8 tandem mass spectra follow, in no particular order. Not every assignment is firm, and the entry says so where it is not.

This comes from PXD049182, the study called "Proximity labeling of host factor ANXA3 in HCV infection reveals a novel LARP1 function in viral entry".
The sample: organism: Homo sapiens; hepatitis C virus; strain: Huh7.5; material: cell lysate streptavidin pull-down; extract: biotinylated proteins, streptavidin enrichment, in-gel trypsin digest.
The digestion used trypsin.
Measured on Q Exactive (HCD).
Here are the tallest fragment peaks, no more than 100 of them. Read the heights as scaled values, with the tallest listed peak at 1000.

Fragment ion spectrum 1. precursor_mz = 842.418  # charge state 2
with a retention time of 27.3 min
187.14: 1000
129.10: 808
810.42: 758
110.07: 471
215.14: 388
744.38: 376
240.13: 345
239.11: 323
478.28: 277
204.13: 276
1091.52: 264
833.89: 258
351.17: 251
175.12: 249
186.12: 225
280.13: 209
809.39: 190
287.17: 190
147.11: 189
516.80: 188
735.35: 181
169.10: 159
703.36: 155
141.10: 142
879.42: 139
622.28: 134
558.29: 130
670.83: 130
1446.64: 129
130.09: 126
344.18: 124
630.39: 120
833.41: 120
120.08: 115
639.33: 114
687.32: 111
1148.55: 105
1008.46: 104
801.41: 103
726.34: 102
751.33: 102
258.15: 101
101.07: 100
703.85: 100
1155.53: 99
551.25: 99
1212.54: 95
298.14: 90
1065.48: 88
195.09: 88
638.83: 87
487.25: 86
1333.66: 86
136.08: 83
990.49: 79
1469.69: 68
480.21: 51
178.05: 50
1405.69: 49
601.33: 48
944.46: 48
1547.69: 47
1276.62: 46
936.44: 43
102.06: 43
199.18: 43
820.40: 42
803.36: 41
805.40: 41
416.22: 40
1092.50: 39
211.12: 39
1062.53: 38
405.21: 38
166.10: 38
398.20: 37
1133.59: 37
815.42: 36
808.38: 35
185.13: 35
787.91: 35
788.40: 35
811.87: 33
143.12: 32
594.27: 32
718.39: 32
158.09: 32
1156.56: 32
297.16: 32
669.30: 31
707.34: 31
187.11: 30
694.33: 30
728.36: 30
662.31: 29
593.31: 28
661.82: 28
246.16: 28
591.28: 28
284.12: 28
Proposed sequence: TIEKFE(cam)KEAAEM(ox)GK - fair, 65%; or TIEK(cam)FEKEAAEM(ox)GK - speculative, 5%
Positional isomers that this scan does not fully resolve.
Assigned peaks (first sequence): Imm-E (102.06), Imm-F (120.08), y1-H2O (129.10), y1-NH3 (130.09), y1 (147.11), y2-H2O (186.12), y2-NH3 (187.11), a2 (187.14), y2 (204.13), b2 (215.14), y3-CH4SO (287.17), b3 (344.18), y3 (351.17), int(EKF) (405.21), y4-CH4SO (416.22), y4 (480.21), y5-CH4SO (487.25), y5 (551.25), b9-H2O++ (558.29), int(EKFE(cam)) (591.28), b5-H2O (601.33), y6 (622.28), y11-CH4SO++ (638.83), y11-CH4SO++ isotope (639.33), y11-H2O++ (661.82), y11-NH3++ (662.31), y11++ (670.83), y12-CH4SO++ (703.36), y12-H2O++ (726.34), y12++ (735.35), y7 (751.33), b6 (805.40), p-CH4SO++ (810.42), p-H2O++ (833.41), p-NH3++ (833.89), y8 (879.42), b8 (1062.53), y9 (1065.48), b9 (1133.59), y10 (1212.54), b11 (1333.66), y12-CH4SO (1405.69), y12 (1469.69)

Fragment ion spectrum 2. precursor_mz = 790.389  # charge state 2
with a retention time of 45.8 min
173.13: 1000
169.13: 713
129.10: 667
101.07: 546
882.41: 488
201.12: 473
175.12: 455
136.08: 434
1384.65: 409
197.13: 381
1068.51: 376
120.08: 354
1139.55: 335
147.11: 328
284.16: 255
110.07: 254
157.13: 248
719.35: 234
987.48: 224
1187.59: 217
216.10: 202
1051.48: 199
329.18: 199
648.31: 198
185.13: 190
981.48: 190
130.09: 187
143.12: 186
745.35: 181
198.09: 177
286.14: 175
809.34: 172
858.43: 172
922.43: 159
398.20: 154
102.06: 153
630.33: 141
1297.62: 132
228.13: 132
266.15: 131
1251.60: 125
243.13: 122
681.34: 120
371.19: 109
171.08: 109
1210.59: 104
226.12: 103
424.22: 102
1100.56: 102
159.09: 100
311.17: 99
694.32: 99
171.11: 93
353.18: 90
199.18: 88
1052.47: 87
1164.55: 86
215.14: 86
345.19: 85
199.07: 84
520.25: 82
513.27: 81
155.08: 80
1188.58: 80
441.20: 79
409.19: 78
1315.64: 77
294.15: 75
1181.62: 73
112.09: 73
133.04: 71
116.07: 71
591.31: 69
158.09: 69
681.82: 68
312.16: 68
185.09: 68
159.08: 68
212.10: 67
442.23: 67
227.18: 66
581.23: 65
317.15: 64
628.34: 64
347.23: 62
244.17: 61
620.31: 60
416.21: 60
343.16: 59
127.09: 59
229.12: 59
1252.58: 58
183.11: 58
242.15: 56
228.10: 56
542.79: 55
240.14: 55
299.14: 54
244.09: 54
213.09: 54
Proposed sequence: TVQSLEIDLD(cam)SM(ox)R - fair, 75%
Assigned peaks: Imm-Q (101.07), Imm-E (102.06), Imm-R-NH3 (112.09), y1-NH3 (158.09), a2 (173.13), y1 (175.12), b2-H2O (183.11), b2 (201.12), b3-H2O (311.17), b3-NH3 (312.16), b3 (329.18), y3-CH4SO (345.19), b4-H2O (398.20), y3 (409.19), b4 (416.21), y4 (581.23), y11-NH3++ (681.82), y5 (694.32), y6-CH4SO (745.35), y6 (809.34), y7-CH4SO (858.43), y7 (922.43), y8-CH4SO (987.48), y8 (1051.48), y9-CH4SO (1100.56), y9 (1164.55), y10-CH4SO (1187.59), y10 (1251.60)

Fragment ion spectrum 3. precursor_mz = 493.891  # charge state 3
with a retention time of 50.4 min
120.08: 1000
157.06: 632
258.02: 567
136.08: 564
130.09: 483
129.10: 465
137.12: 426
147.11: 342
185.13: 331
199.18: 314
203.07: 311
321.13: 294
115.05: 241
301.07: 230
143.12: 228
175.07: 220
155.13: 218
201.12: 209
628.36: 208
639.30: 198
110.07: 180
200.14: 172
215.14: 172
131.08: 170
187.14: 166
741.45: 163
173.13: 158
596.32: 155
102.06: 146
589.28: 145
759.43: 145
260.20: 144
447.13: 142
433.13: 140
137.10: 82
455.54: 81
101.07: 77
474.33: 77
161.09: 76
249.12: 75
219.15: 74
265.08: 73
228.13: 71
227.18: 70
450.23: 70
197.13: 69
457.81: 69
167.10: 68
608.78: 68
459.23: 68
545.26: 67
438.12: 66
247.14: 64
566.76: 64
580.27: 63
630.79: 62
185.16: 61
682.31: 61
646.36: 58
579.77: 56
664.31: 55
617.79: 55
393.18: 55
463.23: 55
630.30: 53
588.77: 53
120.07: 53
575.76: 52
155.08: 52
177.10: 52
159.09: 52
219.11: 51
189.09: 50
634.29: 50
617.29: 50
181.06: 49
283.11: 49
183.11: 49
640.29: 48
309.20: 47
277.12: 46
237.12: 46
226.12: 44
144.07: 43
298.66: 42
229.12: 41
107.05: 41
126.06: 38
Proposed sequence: SDTSGDYEITLLK with a calcium ion in place of two protons (+37.947 Da); the site is not settled - good, 90%
Assigned peaks: y1-H2O (129.10), y1-NH3 (130.09), Imm-Y (136.08), y1 (147.11), a2 (175.07), y3++ (187.14), b2 (203.07), y2 (260.20), y7-H2O++ (450.23), y7++ (459.23), y4 (474.33), y9++ (545.26), y10-H2O++ (579.77), y10-NH3++ (580.27), y10++ (588.77), y11-H2O++ (630.30), y11-NH3++ (630.79), y11++ (639.30)

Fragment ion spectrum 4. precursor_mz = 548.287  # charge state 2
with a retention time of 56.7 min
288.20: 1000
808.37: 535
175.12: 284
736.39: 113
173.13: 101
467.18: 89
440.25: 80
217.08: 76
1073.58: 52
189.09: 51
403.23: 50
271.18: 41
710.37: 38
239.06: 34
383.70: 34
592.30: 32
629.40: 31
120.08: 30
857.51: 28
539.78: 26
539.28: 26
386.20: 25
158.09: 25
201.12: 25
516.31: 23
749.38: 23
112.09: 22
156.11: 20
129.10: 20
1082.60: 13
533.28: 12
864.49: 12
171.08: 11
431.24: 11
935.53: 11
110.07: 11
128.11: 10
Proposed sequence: SEIDLLDIR with a sodium ion in place of a proton (+21.982 Da); the site is not settled - good, 90%
Assigned peaks: Imm-R-NH3 (112.09), y1-NH3 (158.09), y1 (175.12), b2 (239.06), y2-NH3 (271.18), y2 (288.20), y3-NH3 (386.20), y3 (403.23), b4 (467.18), y4 (516.31), p-H2O++ (539.28), p-NH3++ (539.78), y5 (629.40), b7 (808.37), y7 (857.51)

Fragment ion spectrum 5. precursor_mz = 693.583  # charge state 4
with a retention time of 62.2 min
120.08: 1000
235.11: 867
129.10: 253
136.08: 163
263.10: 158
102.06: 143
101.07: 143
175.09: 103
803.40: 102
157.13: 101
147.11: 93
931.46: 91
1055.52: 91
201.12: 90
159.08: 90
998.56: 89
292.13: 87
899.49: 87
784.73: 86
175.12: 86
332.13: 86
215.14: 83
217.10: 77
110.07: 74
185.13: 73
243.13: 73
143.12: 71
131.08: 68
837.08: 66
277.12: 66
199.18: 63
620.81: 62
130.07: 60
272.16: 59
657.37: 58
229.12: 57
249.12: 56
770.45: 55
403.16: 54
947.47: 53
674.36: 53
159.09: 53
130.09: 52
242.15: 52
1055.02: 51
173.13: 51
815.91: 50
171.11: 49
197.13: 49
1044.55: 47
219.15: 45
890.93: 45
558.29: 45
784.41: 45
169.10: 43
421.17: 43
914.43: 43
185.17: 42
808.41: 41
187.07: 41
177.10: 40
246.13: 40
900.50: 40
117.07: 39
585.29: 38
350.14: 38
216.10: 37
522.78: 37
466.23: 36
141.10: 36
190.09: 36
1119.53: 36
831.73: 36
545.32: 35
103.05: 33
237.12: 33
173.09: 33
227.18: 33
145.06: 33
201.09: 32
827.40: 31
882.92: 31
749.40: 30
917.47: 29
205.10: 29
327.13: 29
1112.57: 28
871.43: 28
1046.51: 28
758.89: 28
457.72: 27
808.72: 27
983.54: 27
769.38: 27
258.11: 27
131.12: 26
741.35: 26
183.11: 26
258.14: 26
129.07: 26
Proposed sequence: DFSALESQLQDTQELLQEENRQK and a sodium ion in place of a proton (+21.982 Da), position not fixed by the fragments - good, 90%
Assigned peaks: Imm-Q (101.07), Imm-E (102.06), Imm-F (120.08), y1-H2O (129.10), y1-NH3 (130.09), int(SA-CO) (131.08), y1 (147.11), int(AL-CO) (157.13), int(SA) (159.08), int(AL) (185.13), int(LL-CO) (199.18), int(LE-CO) (215.14), int(SQ) (216.10), int(LL) (227.18), a2 (235.11), int(QL) (242.15), int(LE) (243.13), int(QE) (258.11), y2-NH3 (258.14), b2 (263.10), int(SAL) (272.16), b3-H2O (332.13), b3 (350.14), b4-H2O (403.16), b4 (421.17), y7-NH3++ (457.72), y7++ (466.23), y8++ (522.78), y4 (545.32), y5 (674.36), y6 (803.40), y21+++ (837.08), y14++ (890.93), y7-NH3 (914.43), y7 (931.46), y15++ (947.47), y8 (1044.55), y17-NH3++ (1046.51), y17++ (1055.02), y17++ isotope (1055.52), b10 (1119.53)

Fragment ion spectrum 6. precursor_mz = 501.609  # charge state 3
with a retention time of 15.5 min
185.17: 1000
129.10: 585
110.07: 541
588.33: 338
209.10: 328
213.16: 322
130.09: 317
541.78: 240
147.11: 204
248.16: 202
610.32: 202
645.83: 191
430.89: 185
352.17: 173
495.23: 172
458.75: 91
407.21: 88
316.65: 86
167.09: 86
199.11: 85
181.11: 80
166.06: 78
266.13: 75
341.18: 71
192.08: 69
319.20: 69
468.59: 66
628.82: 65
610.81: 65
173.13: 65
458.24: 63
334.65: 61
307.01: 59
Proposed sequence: VIAHGKDH(cam)PTAATK - speculative, 35%; or VIAHGK(cam)DHPTAATK - speculative, 20%; or VIAHGKD(cam)HPTAATK - speculative, 15%
Positional isomers that this scan does not fully resolve.
Assigned peaks (first sequence): Imm-H (110.07), y1-H2O (129.10), y1-NH3 (130.09), y1 (147.11), int(AH-CO) (181.11), a2 (185.17), int(PT) (199.11), int(AH) (209.10), b2 (213.16), y2 (248.16), int(AHG) (266.13), y3 (319.20), int(PTAA) (341.18), y11+++ (407.21), y12+++ (430.89), b8++ (458.24), y13+++ (468.59), int(GKDH(cam)) (495.23), y10++ (541.78), y6 (588.33), y11++ (610.32), y12++ (645.83)

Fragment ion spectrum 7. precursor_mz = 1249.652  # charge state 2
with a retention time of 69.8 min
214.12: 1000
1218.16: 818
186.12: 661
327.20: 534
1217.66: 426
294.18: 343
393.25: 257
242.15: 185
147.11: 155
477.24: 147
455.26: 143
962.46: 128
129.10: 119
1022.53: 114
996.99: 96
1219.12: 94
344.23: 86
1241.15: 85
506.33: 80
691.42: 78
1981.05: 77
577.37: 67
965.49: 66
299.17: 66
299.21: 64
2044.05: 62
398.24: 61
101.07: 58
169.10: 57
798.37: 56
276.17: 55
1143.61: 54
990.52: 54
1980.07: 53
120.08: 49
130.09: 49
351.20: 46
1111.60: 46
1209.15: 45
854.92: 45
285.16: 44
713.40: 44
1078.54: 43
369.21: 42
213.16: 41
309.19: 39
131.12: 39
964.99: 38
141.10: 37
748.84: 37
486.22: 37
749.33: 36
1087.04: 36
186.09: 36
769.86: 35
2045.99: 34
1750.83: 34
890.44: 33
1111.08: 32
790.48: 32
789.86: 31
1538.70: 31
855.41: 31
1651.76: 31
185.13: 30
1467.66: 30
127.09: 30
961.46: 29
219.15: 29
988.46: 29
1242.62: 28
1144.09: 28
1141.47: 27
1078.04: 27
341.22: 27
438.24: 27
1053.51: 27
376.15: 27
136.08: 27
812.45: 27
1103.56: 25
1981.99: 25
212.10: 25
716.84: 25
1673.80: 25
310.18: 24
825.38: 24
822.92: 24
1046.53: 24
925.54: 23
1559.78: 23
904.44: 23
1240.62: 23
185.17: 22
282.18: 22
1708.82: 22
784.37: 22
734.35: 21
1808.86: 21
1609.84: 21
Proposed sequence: NVLQPSSVDSQTAM(ox)VLVNAIVFK with a sodium ion in place of a proton (+21.982 Da) (unlocalised) - good, 90%
Assigned peaks: Imm-Q (101.07), Imm-F (120.08), y1-H2O (129.10), y1-NH3 (130.09), y1 (147.11), int(AI) (185.13), int(VL-CO) (185.17), int(NA) (186.09), a2 (186.12), int(VL) (213.16), b2 (214.12), int(LQ) (242.15), y2-H2O (276.17), int(VNA) (285.16), y2 (294.18), int(NAI) (299.17), a3 (299.21), b3-H2O (309.19), b3-NH3 (310.18), b3 (327.20), int(VLQ) (341.22), y3 (393.25), int(LVNA) (398.24), b4-NH3 (438.24), b4 (455.26), y4 (506.33), y5 (577.37), y6 (691.42), y7 (790.48), b9 (962.46), y18-H2O++ (964.99), y18-NH3++ (965.49), y19-CH4SO++ (990.52), y19++ (1022.53), y20-NH3++ (1078.04), y20-NH3++ isotope (1078.54), p-CH4SO++ (1217.66), p-CH4SO++ isotope (1218.16), b16 (1708.82), y19 (2044.05)

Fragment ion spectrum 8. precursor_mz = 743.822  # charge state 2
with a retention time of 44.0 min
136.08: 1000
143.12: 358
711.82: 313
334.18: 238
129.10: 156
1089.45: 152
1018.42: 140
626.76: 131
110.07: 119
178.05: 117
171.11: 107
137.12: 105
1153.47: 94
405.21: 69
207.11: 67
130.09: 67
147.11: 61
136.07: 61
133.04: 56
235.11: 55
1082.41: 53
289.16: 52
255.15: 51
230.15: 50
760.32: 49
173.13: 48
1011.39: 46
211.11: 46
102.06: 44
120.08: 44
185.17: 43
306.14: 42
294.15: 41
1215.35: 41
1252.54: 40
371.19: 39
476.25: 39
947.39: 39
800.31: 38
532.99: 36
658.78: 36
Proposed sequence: GLYAAFDC(cam)TATM(ox)K with a sodium ion in place of a proton (+21.982 Da); the site is not settled - good, 90%
Assigned peaks: Imm-F (120.08), y1-H2O (129.10), y1-NH3 (130.09), Imm-C(cam) (133.04), Imm-Y (136.08), a2 (143.12), y1 (147.11), b2 (171.11), int(YA-CO) (207.11), y2-CH4SO (230.15), int(YA) (235.11), y2 (294.15), int(YAA) (306.14), b3 (334.18), b4 (405.21), b5 (476.25), y11-CH4SO++ (626.76), y11++ (658.78), p-CH4SO++ (711.82), b7 (760.32), y8-CH4SO (947.39), y8 (1011.39), y9-CH4SO (1018.42), y9 (1082.41), y10 (1153.47)